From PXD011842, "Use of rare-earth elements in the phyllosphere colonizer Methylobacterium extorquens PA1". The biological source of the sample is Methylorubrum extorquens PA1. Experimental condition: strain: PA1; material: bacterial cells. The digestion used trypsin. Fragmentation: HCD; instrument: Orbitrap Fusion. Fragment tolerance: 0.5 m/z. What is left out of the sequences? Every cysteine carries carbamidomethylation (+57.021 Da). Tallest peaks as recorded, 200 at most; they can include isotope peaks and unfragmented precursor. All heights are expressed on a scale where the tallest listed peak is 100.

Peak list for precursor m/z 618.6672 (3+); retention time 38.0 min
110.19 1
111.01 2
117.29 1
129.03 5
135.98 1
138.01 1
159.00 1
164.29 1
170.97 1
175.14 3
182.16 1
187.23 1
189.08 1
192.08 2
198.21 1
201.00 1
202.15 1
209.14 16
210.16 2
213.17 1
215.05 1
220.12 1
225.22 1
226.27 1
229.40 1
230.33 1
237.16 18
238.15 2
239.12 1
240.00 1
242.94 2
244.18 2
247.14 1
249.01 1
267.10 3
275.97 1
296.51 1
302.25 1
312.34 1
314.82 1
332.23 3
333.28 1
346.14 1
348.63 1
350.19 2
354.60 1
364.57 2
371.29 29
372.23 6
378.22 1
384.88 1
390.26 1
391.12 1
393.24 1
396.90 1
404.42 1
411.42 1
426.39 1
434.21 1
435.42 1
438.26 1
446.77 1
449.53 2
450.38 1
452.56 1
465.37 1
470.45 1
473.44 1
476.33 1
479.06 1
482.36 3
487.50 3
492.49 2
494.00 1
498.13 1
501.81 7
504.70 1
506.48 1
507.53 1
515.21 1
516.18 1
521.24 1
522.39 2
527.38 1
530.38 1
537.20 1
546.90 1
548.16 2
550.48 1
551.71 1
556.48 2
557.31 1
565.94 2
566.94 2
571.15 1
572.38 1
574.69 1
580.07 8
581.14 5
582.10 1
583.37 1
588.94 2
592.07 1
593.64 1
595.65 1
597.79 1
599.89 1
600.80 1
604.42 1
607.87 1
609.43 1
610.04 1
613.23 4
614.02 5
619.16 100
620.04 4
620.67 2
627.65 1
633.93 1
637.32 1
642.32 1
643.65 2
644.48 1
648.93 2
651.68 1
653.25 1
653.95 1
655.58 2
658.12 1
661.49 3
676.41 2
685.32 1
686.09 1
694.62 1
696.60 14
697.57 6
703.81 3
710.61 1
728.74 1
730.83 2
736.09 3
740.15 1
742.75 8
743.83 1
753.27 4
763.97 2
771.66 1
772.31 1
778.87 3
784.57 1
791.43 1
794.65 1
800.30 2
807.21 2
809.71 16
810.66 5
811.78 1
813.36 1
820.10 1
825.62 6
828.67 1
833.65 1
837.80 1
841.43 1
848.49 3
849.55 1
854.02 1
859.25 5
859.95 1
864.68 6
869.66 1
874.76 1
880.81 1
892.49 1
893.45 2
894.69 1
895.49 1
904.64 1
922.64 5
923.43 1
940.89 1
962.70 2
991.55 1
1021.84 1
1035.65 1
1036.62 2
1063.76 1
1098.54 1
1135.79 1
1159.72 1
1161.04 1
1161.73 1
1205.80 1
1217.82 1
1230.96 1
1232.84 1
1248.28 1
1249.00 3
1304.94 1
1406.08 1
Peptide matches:
1. HVLVTSGPTHEPIDPVR: near certain
Modified residues: none
Precursor mass error: +0.1 ppm
Share of listed intensity explained: 30%
Bond coverage: 10 of 16
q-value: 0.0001
Measured neutral mass: 1852.980 Da
Order not fixed by the main ion series: T5-S6, G7-T9, P12-D14, P15-V16
What each peak is:
| m/z | ion |
|---|---|
| 175.14 | y(1) |
| 209.14 | a(2) |
| 237.16 | b(2) |
| 332.23 | b(3)-H2O |
| 350.19 | b(3) |
| 371.29 | y(3) |
| 372.23 | y(3) 13C |
| 580.07 | b(11)++ |
| 637.32 | b(6) |
| 696.60 | y(6) |
| 697.57 | y(6) 13C |
| 703.81 | y(13)++ |
| 742.75 | b(14)++ |
| 753.27 | y(14)++ |
| 809.71 | y(15)++ |
| 825.62 | y(7) |
| 859.25 | y(16)++ |
| 892.49 | b(9) |